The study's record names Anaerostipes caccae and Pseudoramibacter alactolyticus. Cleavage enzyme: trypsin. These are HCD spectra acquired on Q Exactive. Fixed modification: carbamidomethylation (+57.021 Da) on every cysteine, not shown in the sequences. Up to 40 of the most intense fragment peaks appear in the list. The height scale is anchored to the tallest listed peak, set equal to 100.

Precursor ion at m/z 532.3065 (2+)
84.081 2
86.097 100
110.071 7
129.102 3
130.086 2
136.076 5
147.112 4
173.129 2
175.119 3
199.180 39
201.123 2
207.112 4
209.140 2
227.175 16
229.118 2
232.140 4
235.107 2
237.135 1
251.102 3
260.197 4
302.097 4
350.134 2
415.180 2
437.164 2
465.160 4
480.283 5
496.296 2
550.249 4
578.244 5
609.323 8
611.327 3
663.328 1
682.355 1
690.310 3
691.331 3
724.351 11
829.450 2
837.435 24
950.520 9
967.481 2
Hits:
- ILLDEGYIK (confident, 99%)
PTMs: none
Molecular formula: C50H82N10O15
Theoretical neutral mass: 1062.5961 Da
Precursor mass error: +2.2 ppm
Intensity explained: 82%
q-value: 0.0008
Measured neutral mass: 1062.598 Da
Peak annotations:
- y1+, 147.112
- y2+, 260.197
- y4+, 480.283
- y5+, 609.323
- y6+, 724.351
- y7+, 837.435
- y8+, 950.520
- b2+, 227.175
- y1-H2O+, 129.102
- y1-NH3+, 130.086
- a2+, 199.180
- int LD-CO, 201.123
- int LD, 229.118
- int DEG, 302.097
- int EGY, 350.134
- int LDEG, 415.180
- int DEGY, 465.160
- imm(K-NH3), 84.081
- imm(L/I), 86.097
- imm(Y), 136.076